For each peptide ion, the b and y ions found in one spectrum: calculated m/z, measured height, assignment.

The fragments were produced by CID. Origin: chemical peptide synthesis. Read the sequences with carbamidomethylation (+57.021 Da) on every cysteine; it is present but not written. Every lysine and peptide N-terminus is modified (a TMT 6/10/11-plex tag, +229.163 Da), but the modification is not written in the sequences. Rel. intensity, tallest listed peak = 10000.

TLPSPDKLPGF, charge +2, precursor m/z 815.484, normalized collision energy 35
320.160 300 <y(3)+>, 331.218 1400 <b(1)+>, 444.302 2700 <b(2)+>, 501.795 200 <y(7)++>, 593.837 200 <y(9)++>
599.366 1500 <b(7)++>, 628.387 900 <b(4)+>, 650.379 400 <y(10)++>, 655.908 10000 <b(8)++>, 704.434 500 <b(9)++>
732.945 1100 <b(10)++>, 790.502 2900 <y(5)+>, 840.466 2900 <b(6)+>, 905.529 100 <y(6)+>, 1002.582 900 <y(7)+>
1089.614 200 <y(8)+>, 1186.667 4299 <y(9)+>, 1197.724 200 <b(7)+>, 1299.751 500 <y(10)+>, 1310.808 400 <b(8)+>

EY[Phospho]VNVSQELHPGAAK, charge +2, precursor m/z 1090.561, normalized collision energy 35
359.213 300 <b(1)+>, 376.276 800 <y(1)+>, 447.313 600 <y(2)+>, 518.350 500 <y(3)+>, 575.371 900 <y(4)+>
602.242 400 <b(2)+>, 672.424 10000 <y(5)+>, 683.388 200 <y(11)++>, 701.311 500 <b(3)+>, 754.853 100 <b(10)++>
789.944 100 <y(13)++>, 809.483 1500 <y(6)+>, 815.354 900 <b(4)+>, 867.409 200 <b(13)++>, 902.927 1700 <b(14)++>
911.459 300 <y(14)++>, 914.422 1899 <b(5)+>, 922.567 1500 <y(7)+>, 1001.454 200 <b(6)+>, 1051.610 1100 <y(8)+>
1129.513 400 <b(7)+>, 1179.668 500 <y(9)+>, 1258.555 1500 <b(8)+>, 1266.700 1899 <y(10)+>, 1365.769 500 <y(11)+>
1371.640 2000 <b(9)+>, 1479.812 600 <y(12)+>, 1508.698 4600 <b(10)+>, 1578.880 200 <y(13)+>, 1662.773 100 <b(12)+>
1733.810 300 <b(13)+>, 1804.847 400 <b(14)+>, 1821.910 100 <y(14)+>

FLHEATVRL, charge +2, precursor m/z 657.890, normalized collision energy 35
377.239 5713 <b(1)+>, 378.716 2856 <b(4)++>, 414.234 2856 <b(5)++>, 464.758 2142 <b(6)++>, 488.319 714 <y(4)+>
490.323 6431 <b(2)+>, 514.292 714 <b(7)++>, 559.356 10000 <y(5)+>, 592.343 8569 <b(8)++>, 627.382 5713 <b(3)+>
688.399 2856 <y(6)+>, 756.424 9287 <b(4)+>, 825.458 8569 <y(7)+>, 827.461 2142 <b(5)+>, 928.509 1428 <b(6)+>
938.542 6431 <y(8)+>, 1027.577 714 <b(7)+>

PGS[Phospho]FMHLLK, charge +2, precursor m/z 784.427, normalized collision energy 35
327.223 200 <b(1)+>, 370.255 300 <y(4)++>, 376.276 10000 <y(1)+>, 384.244 1500 <b(2)+>, 483.709 200 <b(6)++>
489.360 4099 <y(2)+>, 540.251 400 <b(7)++>, 551.243 400 <b(3)+>, 592.809 900 <y(7)++>, 596.793 600 <b(8)++>
602.444 4299 <y(3)+>, 621.319 700 <y(8)++>, 698.311 1700 <b(4)+>, 739.503 7202 <y(4)+>, 829.352 2900 <b(5)+>
870.543 2100 <y(5)+>, 966.411 1700 <b(6)+>, 1017.612 7998 <y(6)+>, 1079.495 1400 <b(7)+>, 1184.610 300 <y(7)+>
1192.579 3601 <b(8)+>, 1241.631 1500 <y(8)+>

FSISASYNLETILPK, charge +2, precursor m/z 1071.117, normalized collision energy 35
376.276 1666 <y(1)+>, 377.239 778 <b(1)+>, 464.271 1000 <b(2)+>, 473.328 10000 <y(2)+>, 577.355 1222 <b(3)+>
578.861 222 <y(8)++>, 586.413 2888 <y(3)+>, 664.387 1555 <b(4)+>, 699.497 778 <y(4)+>, 703.908 222 <y(10)++>
735.424 1555 <b(5)+>, 782.943 111 <y(12)++>, 800.544 1777 <y(5)+>, 822.456 1777 <b(6)+>, 839.485 222 <y(13)++>
883.001 222 <y(14)++>, 929.587 1222 <y(6)+>, 985.519 1222 <b(7)+>, 1042.671 3223 <y(7)+>, 1099.562 2111 <b(8)+>
1156.714 1000 <y(8)+>, 1212.646 2000 <b(9)+>, 1319.777 778 <y(9)+>, 1341.689 2778 <b(10)+>, 1406.809 1333 <y(10)+>
1442.736 2000 <b(11)+>, 1477.846 555 <y(11)+>, 1555.821 2556 <b(12)+>, 1564.878 1111 <y(12)+>, 1668.905 6221 <b(13)+>
1677.962 222 <y(13)+>, 1764.995 444 <y(14)+>, 1765.957 555 <b(14)+>

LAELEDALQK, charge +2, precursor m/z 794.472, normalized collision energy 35
343.254 3000 <b(1)+>, 376.276 5400 <y(1)+>, 504.334 4800 <y(2)+>, 617.418 8501 <y(3)+>, 656.418 100 <b(4)+>
688.456 100 <y(4)+>, 785.461 3601 <b(5)+>, 971.525 10000 <b(7)+>, 1084.609 5498 <b(8)+>, 1212.667 5000 <b(9)+>
1245.689 5601 <y(9)+>

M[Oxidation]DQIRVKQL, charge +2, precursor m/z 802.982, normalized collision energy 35
492.233 1250 <b(2)+>, 557.369 10000 <y(7)++>, 716.487 1250 <y(4)+>, 737.434 2500 <b(8)++>, 1113.731 3750 <y(7)+>

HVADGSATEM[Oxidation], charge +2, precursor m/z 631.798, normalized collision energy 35
295.096 2812 <y(2)+>, 355.195 938 <b(5)++>, 367.229 1250 <b(1)+>, 396.144 4375 <y(3)+>, 398.711 1250 <b(6)++>
434.230 2812 <b(7)++>, 466.298 3125 <b(2)+>, 467.181 6562 <y(4)+>, 484.754 1562 <b(8)++>, 537.335 6562 <b(3)+>
554.213 2188 <y(5)+>, 611.234 10000 <y(6)+>, 652.362 4688 <b(4)+>, 709.383 1562 <b(5)+>, 726.261 1562 <y(7)+>
796.415 3438 <b(6)+>, 797.298 6250 <y(8)+>, 867.452 7188 <b(7)+>, 896.367 625 <y(9)+>, 968.500 4375 <b(8)+>
1097.542 3750 <b(9)+>

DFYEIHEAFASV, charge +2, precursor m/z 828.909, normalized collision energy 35
345.197 200 <b(1)+>, 517.761 1400 <b(6)++>, 582.282 2200 <b(7)++>, 583.280 2800 <y(10)++>, 617.801 9502 <b(8)++>
623.304 200 <y(6)+>, 655.329 300 <b(3)+>, 656.814 200 <y(11)++>, 691.335 8901 <b(9)++>, 726.854 10000 <b(10)++>
760.362 800 <y(7)+>, 770.370 4600 <b(11)++>, 784.371 1600 <b(4)+>, 873.446 400 <y(8)+>, 897.456 1600 <b(5)+>
1034.514 1100 <b(6)+>, 1163.557 700 <b(7)+>, 1165.552 100 <y(10)+>, 1234.594 400 <b(8)+>